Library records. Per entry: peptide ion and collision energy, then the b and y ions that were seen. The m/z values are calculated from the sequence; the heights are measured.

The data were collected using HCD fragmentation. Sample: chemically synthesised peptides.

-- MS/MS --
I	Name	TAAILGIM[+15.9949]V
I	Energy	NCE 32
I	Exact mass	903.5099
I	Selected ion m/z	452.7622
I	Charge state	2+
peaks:
[118.086, 0.359][y1]  [173.092, 0.857][b2]  [244.129, 0.683][b3]  [265.122, 1.000][y2]  [357.213, 0.406][b4]  [527.319, 0.400][b6]

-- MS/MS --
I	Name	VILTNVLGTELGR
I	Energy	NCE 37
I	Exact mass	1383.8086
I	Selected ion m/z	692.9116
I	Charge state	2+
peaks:
[175.119, 0.145][y1]  [213.160, 1.000][b2]  [232.140, 0.097][y2]  [326.244, 0.123][b3]  [345.224, 0.237][y3]  [373.214, 0.018][y7++]
[427.292, 0.044][b4]  [474.267, 0.069][y4]  [541.334, 0.055][b5]  [575.315, 0.095][y5]  [632.336, 0.725][y6]  [640.403, 0.029][b6]
[745.420, 0.791][y7]  [844.489, 0.216][y8]  [958.532, 0.310][y9]  [1059.579, 0.404][y10]  [1172.663, 0.352][y11]  [1285.747, 0.013][y12]

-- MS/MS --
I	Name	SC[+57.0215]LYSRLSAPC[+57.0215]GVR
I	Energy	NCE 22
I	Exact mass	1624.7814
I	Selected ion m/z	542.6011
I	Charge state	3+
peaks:
[175.119, 0.004][y1]  [246.123, 0.006][y4++]  [248.070, 0.298][b2]  [294.650, 0.182][y5++]  [330.168, 0.024][y6++]  [331.209, 0.007][y3]
[361.154, 0.076][b3]  [373.684, 0.003][y7++]  [384.179, 0.025][b6++]  [430.226, 0.002][y8++]  [440.721, 0.020][b7++]  [484.237, 0.043][b8++]
[491.239, 0.015][y4]  [508.277, 0.020][y9++]  [519.755, 0.043][b9++]  [551.793, 0.151][y10++]  [568.282, 0.003][b10++]  [588.292, 0.209][y5]
[611.249, 0.001][b5]  [633.325, 0.608][y11++]  [659.329, 0.042][y6]  [676.808, 0.071][b12++]  [689.867, 1.000][y12++]  [726.342, 0.002][b13++]
[746.361, 0.030][y7]  [767.350, 0.010][b6]  [769.882, 0.018][y13++]  [859.445, 0.005][y8]  [880.435, 0.006][b7]  [967.467, 0.011][b8]
[1038.504, 0.048][b9]

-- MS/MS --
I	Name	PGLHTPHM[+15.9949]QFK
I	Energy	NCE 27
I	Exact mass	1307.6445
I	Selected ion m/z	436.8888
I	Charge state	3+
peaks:
[147.113, 0.467][y1]  [155.081, 0.510][b2]  [253.640, 0.335][b5++]  [268.166, 0.171][b3]  [353.671, 0.073][y5++]  [370.696, 0.304][b7++]
[402.197, 0.515][y6++]  [405.224, 0.233][b4]  [452.721, 0.171][y7++]  [508.243, 0.261][b9++]  [521.250, 0.325][y8++]  [569.275, 0.405][y4]
[577.792, 0.176][y9++]  [581.777, 0.204][b10++]  [606.303, 1.000][y10++]  [706.334, 0.147][y5]  [803.387, 0.345][y6]  [904.435, 0.092][y7]

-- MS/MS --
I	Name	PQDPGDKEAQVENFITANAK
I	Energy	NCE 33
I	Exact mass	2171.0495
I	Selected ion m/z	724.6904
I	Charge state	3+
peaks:
[147.113, 0.117][y1]  [218.150, 0.163][y2]  [226.119, 0.610][b2]  [332.193, 0.237][y3]  [341.146, 1.000][b3]  [369.674, 0.006][b7++]
[403.230, 0.229][y4]  [434.196, 0.055][b8++]  [438.198, 0.022][b4]  [469.714, 0.052][b9++]  [495.220, 0.044][b5]  [504.278, 0.538][y5]
[533.744, 0.075][b10++]  [583.278, 0.043][b11++]  [610.247, 0.189][b6]  [617.362, 0.293][y6]  [647.799, 0.056][b12++]  [704.821, 0.065][b13++]
[738.342, 0.031][b7]  [764.430, 0.155][y7]  [778.355, 0.034][b14++]  [781.912, 0.027][y14++]  [834.897, 0.007][b15++]  [839.426, 0.010][y15++]
[867.384, 0.034][b8]  [867.936, 0.023][y16++]  [878.473, 0.214][y8]  [885.421, 0.011][b16++]  [916.463, 0.366][y17++]  [938.421, 0.043][b9]
[973.976, 0.064][y18++]  [1007.516, 0.250][y9]  [1038.006, 0.014][y19++]  [1066.480, 0.048][b10]  [1106.584, 0.129][y10]  [1165.548, 0.023][b11]
[1234.643, 0.040][y11]  [1294.591, 0.013][b12]  [1305.680, 0.061][y12]  [1434.722, 0.030][y13]

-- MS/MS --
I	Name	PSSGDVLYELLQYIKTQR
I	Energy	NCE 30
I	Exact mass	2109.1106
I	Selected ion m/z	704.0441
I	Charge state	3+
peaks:
[175.119, 0.104][y1]  [185.092, 0.333][b2]  [272.124, 0.152][b3]  [404.225, 0.266][y3]  [404.737, 0.078][y6++]  [444.173, 0.252][b5]
[468.767, 0.088][y7++]  [525.309, 0.096][y8++]  [532.320, 0.431][y4]  [543.241, 0.116][b6]  [581.851, 0.096][y9++]  [645.404, 0.293][y5]
[656.325, 0.243][b7]  [727.904, 0.419][y11++]  [784.446, 0.425][y12++]  [808.468, 0.601][y6]  [819.388, 0.113][b8]  [833.980, 0.366][y13++]
[891.493, 0.090][y14++]  [920.004, 0.324][y15++]  [936.526, 0.750][y7]  [948.431, 0.270][b9]  [963.520, 0.799][y16++]  [1007.036, 1.000][y17++]
[1049.610, 0.335][y8]  [1061.515, 0.200][b10]  [1162.694, 0.150][y9]  [1291.737, 0.308][y10]  [1454.800, 0.202][y11]

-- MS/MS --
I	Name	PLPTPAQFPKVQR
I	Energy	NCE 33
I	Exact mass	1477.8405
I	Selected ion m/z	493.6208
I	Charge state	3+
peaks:
[175.119, 0.043][y1]  [211.144, 0.150][b2]  [303.178, 0.021][y2]  [314.200, 0.018][y5++]  [387.735, 0.010][y6++]  [402.246, 0.012][y3]
[451.764, 0.045][y7++]  [487.283, 0.070][y8++]  [535.809, 1.000][y9++]  [577.334, 0.017][b6]  [586.333, 0.165][y10++]  [627.394, 0.197][y5]
[634.859, 0.219][y11++]  [691.401, 0.034][y12++]  [774.462, 0.122][y6]  [902.521, 0.060][y7]  [973.558, 0.045][y8]  [1070.611, 0.124][y9]
[1171.658, 0.012][y10]